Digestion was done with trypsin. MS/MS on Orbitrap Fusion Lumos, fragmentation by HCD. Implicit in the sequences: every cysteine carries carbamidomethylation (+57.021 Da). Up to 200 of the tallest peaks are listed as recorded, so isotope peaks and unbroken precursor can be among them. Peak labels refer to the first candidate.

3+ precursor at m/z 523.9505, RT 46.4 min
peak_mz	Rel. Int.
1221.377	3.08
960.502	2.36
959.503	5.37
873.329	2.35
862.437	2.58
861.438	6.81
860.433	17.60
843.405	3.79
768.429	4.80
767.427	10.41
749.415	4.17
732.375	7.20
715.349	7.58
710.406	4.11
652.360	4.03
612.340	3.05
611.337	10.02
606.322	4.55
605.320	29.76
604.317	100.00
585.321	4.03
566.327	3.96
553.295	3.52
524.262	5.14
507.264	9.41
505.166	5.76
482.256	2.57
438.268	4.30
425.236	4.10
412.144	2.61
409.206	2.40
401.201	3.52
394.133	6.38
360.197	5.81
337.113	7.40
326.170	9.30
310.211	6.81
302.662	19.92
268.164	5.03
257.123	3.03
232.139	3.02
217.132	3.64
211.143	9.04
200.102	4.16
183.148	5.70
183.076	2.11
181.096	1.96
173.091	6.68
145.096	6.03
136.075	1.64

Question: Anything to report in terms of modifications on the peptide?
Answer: Negative.

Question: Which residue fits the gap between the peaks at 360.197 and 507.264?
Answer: gap=147.067; residue=phenylalanine (F); residue mass=147.068

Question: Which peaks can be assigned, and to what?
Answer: 232.139: y2 +GR | 360.197: y3 +Q | 507.264: y4 +F | 604.317: y5 +P | 302.662: y5(2+) | 732.375: y6 +Q | 860.433: y8 +GA | 959.503: y9 +V | 585.321: y11(2+) +PL | 173.091: b2 +AT | 401.201: b4 +ID | 611.337: b6 +PL | 710.406: b7 +V | 767.427: b8 +G | 715.349: y6-NH3 | 843.405: y8-NH3 | 268.164: b3-H2O | 749.415: b8-H2O | 145.096: a2 | 183.148: int. PL-CO | 200.102: int. AQ | 211.143: int. PL | 257.123: int. GAQ | 310.211: int. PLV | 326.170: int. IDP | 425.236: int. DPLV | 438.268: int. PLVGA | 566.327: int. PLVGAQ | 605.320: y5 isotope | 606.322: y5 2nd isotope | 612.340: b6 isotope | 768.429: b8 isotope | 861.438: y8 isotope | 862.437: y8 2nd isotope | 960.502: y9 isotope

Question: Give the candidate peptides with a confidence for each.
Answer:
1) ATIDPLVGAQPFQGR [secure, 99%]

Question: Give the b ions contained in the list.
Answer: b2, b4, b6, b7 and b8.